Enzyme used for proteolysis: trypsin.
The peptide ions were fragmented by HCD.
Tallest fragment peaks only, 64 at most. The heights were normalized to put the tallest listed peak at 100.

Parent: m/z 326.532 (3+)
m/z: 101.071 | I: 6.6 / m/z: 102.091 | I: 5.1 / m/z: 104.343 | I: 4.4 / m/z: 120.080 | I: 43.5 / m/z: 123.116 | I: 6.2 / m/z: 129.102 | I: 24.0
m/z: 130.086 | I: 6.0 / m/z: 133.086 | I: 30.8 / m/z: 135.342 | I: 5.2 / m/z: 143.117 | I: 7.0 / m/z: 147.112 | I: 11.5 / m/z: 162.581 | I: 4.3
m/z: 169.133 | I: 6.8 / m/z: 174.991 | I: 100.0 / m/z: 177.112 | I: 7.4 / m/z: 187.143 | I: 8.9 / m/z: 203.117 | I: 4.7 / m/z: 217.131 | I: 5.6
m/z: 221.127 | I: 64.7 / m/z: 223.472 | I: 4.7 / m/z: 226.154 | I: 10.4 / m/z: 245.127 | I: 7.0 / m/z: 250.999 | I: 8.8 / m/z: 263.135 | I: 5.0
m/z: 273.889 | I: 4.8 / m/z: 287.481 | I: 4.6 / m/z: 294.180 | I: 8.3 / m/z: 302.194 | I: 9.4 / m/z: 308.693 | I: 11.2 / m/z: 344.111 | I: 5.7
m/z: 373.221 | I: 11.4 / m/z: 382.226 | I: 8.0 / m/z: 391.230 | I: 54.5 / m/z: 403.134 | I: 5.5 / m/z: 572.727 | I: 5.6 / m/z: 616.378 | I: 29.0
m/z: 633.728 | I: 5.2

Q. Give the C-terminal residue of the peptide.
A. Lysine, symbol K.

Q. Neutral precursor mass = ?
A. M = (m/z − 1.00728) × 3 = 976.574 Da.

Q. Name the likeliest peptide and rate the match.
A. LTFPKPFK, 0.99

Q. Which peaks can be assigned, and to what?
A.
391.230,y3
120.080,Imm-F
616.378,y5
129.102,y1-H2O
147.112,y1
373.221,y3-H2O
308.693,y5²⁺
187.143,a2
294.180,y2
382.226,y6²⁺
130.086,y1-NH3